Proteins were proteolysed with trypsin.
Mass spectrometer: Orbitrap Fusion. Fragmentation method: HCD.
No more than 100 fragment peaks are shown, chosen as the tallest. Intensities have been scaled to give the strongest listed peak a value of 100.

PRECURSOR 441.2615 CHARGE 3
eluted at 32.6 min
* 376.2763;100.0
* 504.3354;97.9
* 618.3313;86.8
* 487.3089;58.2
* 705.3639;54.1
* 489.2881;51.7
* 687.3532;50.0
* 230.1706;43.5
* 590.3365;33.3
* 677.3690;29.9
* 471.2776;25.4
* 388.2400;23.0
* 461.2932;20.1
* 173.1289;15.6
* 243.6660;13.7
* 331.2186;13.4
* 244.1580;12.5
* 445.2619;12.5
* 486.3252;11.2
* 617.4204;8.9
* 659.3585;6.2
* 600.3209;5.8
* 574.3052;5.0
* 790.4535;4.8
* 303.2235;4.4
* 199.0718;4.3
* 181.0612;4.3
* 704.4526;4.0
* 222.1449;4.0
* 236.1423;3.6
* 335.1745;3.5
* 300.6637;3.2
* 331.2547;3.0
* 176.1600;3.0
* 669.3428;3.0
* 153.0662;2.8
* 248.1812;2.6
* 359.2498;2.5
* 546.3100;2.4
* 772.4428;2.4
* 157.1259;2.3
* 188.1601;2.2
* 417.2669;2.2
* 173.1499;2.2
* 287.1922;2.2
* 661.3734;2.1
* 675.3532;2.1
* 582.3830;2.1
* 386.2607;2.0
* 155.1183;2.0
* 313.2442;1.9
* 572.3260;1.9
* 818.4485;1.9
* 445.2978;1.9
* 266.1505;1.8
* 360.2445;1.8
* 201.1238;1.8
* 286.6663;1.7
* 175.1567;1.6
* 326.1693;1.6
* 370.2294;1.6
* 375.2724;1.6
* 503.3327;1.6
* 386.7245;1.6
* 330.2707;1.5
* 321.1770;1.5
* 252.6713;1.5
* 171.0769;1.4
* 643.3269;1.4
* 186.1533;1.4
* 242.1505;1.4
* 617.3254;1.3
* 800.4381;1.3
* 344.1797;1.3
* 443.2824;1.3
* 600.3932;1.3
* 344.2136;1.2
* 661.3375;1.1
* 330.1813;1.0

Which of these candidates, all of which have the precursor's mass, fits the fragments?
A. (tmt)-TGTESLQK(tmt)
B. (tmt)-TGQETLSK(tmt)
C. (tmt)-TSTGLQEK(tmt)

Which one? A, (tmt)-TGTESLQK(tmt). Tally of matched b and y ions: 11 for A, 3 for B and 2 for C.

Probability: 99%
What each peak is: 376.2763 (y1), 504.3354 (y2), 252.6713 (y2^2), 617.4204 (y3), 704.4526 (y4), 331.2186 (b1), 388.2400 (b2), 489.2881 (b3), 618.3313 (b4), 705.3639 (b5), 818.4485 (b6), 359.2498 (y1-NH3), 486.3252 (y2-H2O), 487.3089 (y2-NH3), 244.1580 (y2-NH3^2), 600.3932 (y3-NH3), 344.2136 (y4-NH3^2), 370.2294 (b2-H2O), 471.2776 (b3-H2O), 600.3209 (b4-H2O), 687.3532 (b5-H2O), 800.4381 (b6-H2O), 303.2235 (a1), 360.2445 (a2), 461.2932 (a3), 590.3365 (a4), 677.3690 (a5), 790.4535 (a6), 173.1289 (internal-SL-CO), 201.1238 (internal-SL), 242.1505 (internal-LQ), 230.1706 (cleaved tag)